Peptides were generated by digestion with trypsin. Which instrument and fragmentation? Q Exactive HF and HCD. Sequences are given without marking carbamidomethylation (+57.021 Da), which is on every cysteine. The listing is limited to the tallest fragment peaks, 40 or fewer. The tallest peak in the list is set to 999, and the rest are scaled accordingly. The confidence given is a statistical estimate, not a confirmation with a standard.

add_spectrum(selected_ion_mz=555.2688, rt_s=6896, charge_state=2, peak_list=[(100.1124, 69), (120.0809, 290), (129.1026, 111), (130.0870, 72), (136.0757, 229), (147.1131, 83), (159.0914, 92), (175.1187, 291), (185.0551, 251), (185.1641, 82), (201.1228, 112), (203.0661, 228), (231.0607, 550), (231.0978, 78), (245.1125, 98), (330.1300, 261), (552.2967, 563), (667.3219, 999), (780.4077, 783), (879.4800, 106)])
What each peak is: 120.0809 F immonium | 175.1187 y1 | 203.0661 a2 | 231.0607 b2 | 330.1300 b3 | 552.2967 y4 | 667.3219 y5 | 780.4077 y6 | 879.4800 y7
Proposed peptide: DDVIDFMVR (high, 99%)
Mass error: +0.7 ppm
Share of listed intensity explained: 76%
Cleavages seen: 5 of 8
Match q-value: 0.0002
Order taken from the database: F6-V8